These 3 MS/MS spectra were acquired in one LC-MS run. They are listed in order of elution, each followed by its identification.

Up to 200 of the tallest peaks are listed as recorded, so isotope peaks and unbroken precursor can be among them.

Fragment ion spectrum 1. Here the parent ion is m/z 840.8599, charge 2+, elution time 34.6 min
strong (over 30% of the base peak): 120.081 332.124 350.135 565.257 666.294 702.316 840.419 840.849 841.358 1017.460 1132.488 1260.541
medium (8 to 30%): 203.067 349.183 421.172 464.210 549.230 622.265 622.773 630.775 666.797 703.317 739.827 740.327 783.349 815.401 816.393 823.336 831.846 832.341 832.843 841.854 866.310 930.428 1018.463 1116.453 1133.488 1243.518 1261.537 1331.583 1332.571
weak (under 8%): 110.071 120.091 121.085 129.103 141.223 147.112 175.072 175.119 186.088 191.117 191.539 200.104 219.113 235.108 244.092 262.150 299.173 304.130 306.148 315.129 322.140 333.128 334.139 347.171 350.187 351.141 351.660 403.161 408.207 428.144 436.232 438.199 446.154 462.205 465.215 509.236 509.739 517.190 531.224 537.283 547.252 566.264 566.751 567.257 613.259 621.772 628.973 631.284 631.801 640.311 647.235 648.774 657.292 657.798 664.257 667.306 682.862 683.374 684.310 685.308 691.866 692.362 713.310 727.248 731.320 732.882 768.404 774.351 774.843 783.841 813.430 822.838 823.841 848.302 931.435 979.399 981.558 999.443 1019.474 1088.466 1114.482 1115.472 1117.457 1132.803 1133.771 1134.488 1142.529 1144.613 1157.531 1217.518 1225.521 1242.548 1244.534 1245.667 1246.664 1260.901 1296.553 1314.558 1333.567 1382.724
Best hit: DSFAQDSDIHTDSSR - 99%
Elemental formula: C67H101N21O30
Matched intensity: 68%
Measured neutral mass: 1679.705 Da
Order not fixed by the main ion series: none
Labelled peaks:
110.071	immonium H
120.081	immonium F
121.085	immonium F M+1
175.072	a2+
175.119	y1+
191.117	FA-CO internal
200.104	AQ internal
203.067	b2+
219.113	FA internal
235.108	SF internal
244.092	QD internal
262.150	y2+
315.129	AQD internal
322.140	a3+
332.124	b3-H2O+
333.128	b3-H2O+ M+1
347.171	FAQ internal
349.183	y3+
350.135	b3+
350.187	y3+ M+1
351.141	b3+ M+1
403.161	b4-H2O+
408.207	y7++
421.172	b4+
446.154	QDSD internal
464.210	y4+
465.215	y4+ M+1
509.236	y9++
509.739	y9++ M+1
531.224	b5-H2O+
547.252	y5-H2O+
549.230	b5+
565.257	y5+
566.264	y5+ M+1
566.751	y10++
621.772	y11-H2O++
622.265	y11-NH3++
622.773	y11-NH3++ M+1
630.775	y11++
647.235	b6-NH3+
657.292	y12-H2O++
657.798	y12-H2O++ M+1
664.257	b6+
666.294	y12++
666.797	y12++ M+1
684.310	y6-H2O+
685.308	y6-H2O+ M+1
702.316	y6+
703.317	y6+ M+1
731.320	y13-NH3++
739.827	y13++
740.327	y13++ M+1
783.349	y14++
815.401	y7+
831.846	parent-H2O++
832.341	parent-H2O++ M+1
832.843	parent-H2O++ M+2
848.302	b8-H2O+
866.310	b8+
930.428	y8+
931.435	y8+ M+1
979.399	b9+
999.443	y9-H2O+
1017.460	y9+
1018.463	y9+ M+1
1019.474	y9+ M+2
1088.466	a10+
1114.482	y10-H2O+
1115.472	y10-NH3+
1116.453	b10+
1117.457	b10+ M+1
1132.488	y10+
1133.488	y10+ M+1
1134.488	y10+ M+2
1217.518	b11+
1243.518	y11-NH3+
1260.541	y11+
1261.537	y11+ M+1
1314.558	y12-NH3+
1331.583	y12+
Probably co-isolated: NAIHTYVQAGSHIAAK [z=2] - y1+ 147.112, b2+ 186.088, b3+ 299.173, b4+ 436.232, y11+ 1144.613, y12+ 1245.667, y13+ 1382.724

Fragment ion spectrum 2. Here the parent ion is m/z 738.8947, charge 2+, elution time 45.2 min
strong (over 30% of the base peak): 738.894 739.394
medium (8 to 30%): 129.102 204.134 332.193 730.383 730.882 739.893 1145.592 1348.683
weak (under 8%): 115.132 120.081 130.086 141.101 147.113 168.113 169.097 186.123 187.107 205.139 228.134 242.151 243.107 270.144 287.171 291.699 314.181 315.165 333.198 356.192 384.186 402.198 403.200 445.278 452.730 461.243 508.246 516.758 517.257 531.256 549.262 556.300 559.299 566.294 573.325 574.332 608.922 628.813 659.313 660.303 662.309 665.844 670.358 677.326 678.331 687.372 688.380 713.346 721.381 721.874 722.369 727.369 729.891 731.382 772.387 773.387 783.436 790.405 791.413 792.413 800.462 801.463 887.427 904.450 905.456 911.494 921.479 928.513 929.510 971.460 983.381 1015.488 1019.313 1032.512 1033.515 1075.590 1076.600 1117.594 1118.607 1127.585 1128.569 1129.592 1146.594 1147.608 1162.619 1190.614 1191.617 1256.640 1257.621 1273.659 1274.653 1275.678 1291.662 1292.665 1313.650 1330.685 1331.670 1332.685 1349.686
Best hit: KGTDFQLNQLQGK - 99%
Elemental formula: C64H105N19O21
Matched intensity: 94%
Measured neutral mass: 1475.775 Da
Order not fixed by the main ion series: none
Labelled peaks:
120.081	immonium F
129.102	y1-H2O+
130.086	y1-NH3+
147.113	y1+
168.113	b2-H2O+
169.097	b2-NH3+
186.123	b2+
187.107	y2-NH3+
204.134	y2+
205.139	y2+ M+1
228.134	LN internal
242.151	QL internal
243.107	NQ internal
270.144	b3-NH3+
287.171	b3+
314.181	y3-H2O+
315.165	y3-NH3+
332.193	y3+
333.198	y3+ M+1
356.192	QLN internal
384.186	b4-H2O+
402.198	b4+
403.200	b4+ M+1
445.278	y4+
452.730	b8++
508.246	b9-NH3++
516.758	b9++
517.257	b9++ M+1
531.256	b5-H2O+
549.262	b5+
628.813	b11-NH3++
659.313	b6-H2O+
660.303	b6-NH3+
665.844	b12++
670.358	y6-NH3+
677.326	b6+
678.331	b6+ M+1
687.372	y6+
688.380	y6+ M+1
729.891	parent-H2O++
730.383	parent-NH3++
730.882	parent-NH3++ M+1
731.382	parent-NH3++ M+2
738.894	parent++
739.394	parent++ M+1
739.893	parent++ M+2
773.387	b7-NH3+
783.436	y7-NH3+
790.405	b7+
791.413	b7+ M+1
792.413	b7+ M+2
800.462	y7+
801.463	y7+ M+1
887.427	b8-NH3+
904.450	b8+
905.456	b8+ M+1
911.494	y8-NH3+
928.513	y8+
929.510	y8+ M+1
1015.488	b9-NH3+
1032.512	b9+
1033.515	b9+ M+1
1075.590	y9+
1076.600	y9+ M+1
1117.594	a10+
1118.607	a10+ M+1
1127.585	b10-H2O+
1128.569	b10-NH3+
1145.592	b10+
1146.594	b10+ M+1
1190.614	y10+
1191.617	y10+ M+1
1273.659	b11+
1274.653	b11+ M+1
1291.662	y11+
1292.665	y11+ M+1
1313.650	b12-NH3+
1330.685	b12+
1331.670	y12-NH3+
1348.683	y12+
1349.686	y12+ M+1

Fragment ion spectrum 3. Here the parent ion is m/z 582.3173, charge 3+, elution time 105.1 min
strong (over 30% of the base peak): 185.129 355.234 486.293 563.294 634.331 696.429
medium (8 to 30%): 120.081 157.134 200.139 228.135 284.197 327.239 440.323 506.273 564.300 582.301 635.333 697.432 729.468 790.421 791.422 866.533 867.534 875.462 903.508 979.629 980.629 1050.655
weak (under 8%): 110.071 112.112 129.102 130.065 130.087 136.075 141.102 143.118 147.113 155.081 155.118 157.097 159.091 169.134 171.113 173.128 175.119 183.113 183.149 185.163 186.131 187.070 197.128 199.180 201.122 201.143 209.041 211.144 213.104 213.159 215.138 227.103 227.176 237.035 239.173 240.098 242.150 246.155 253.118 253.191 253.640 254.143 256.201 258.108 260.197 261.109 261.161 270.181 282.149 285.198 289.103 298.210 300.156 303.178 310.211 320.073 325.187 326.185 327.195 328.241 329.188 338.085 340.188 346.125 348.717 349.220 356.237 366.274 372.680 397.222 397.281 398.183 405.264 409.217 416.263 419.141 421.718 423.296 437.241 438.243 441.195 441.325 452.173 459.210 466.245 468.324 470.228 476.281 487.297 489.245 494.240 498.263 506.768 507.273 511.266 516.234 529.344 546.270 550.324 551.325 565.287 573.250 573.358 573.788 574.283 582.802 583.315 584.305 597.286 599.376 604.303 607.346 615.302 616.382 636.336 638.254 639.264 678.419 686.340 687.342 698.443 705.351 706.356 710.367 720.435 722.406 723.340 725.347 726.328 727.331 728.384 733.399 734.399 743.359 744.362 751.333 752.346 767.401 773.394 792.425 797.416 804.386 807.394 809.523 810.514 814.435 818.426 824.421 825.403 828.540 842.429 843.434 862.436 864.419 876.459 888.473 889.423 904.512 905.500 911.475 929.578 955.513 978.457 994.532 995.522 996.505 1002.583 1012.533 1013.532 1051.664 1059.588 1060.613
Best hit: NITDELGVLGVAGPYAR - 99%
Elemental formula: C77H125N21O25
Matched intensity: 30%
Measured neutral mass: 1743.930 Da
Order not fixed by the main ion series: N1-I2, T3-E5
Labelled peaks:
136.075	immonium Y
175.119	y1+
200.139	a2+
201.143	a2+ M+1
228.135	b2+
246.155	y2+
253.640	y4++
254.143	y4++ M+1
270.181	LGV internal
282.149	y5++
300.156	ELG internal
325.187	VAGP internal
346.125	TDE internal
409.217	y3+
459.210	ITDE internal
489.245	y4-NH3+
506.273	y4+
507.273	y4+ M+1
546.270	y5-NH3+
563.294	y5+
564.300	y5+ M+1
573.250	b5+
634.331	y6+
635.333	y6+ M+1
636.336	y6+ M+2
686.340	b6+
687.342	b6+ M+1
725.347	b7-H2O+
726.328	b7-NH3+
727.331	b7-NH3+ M+1
733.399	y7+
734.399	y7+ M+1
743.359	b7+
744.362	b7+ M+1
773.394	y8-NH3+
790.421	y8+
791.422	y8+ M+1
792.425	y8+ M+2
814.435	a8+
824.421	b8-H2O+
825.403	b8-NH3+
842.429	b8+
843.434	b8+ M+1
903.508	y9+
904.512	y9+ M+1
955.513	b9+
1002.583	y10+
1012.533	b10+
1013.532	b10+ M+1
1059.588	y11+
Probably co-isolated: IALGIPLPEIK [z=2] - y1+ 147.113, b2+ 185.129, y2+ 260.197, b3+ 298.210, b4+ 355.234, y4+ 486.293, y5+ 599.376, y6+ 696.429, y8+ 866.533, y10+ 1050.655

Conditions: Sampled organism(s): Rattus norvegicus. The study asks how a spontaneous nonsense mutation in the Tuft1 gene, found in the BXH6 recombinant inbred rat strain, affects glucose and lipid metabolism. Liver proteomes of four wild-type and four Tuft1 mutant BXH6 rats were compared by label-free DDA proteomics. Liver powder solubilised in 1% SDS, reduced with TCEP, alkylated with MMTS, SP4 cleanup, Lys-C/trypsin digestion, C18 desalting; 50 cm C18 nanoLC, 120 min gradient, Orbitrap Exploris 480 DDA with FAIMS (-40/-60 V). The sample: strain: BXH6 recombinant inbred; material: liver; genotype: Tuft1 nonsense mutant. Enzyme: trypsin. The instrument was Orbitrap Exploris 480, and the fragmentation method was HCD.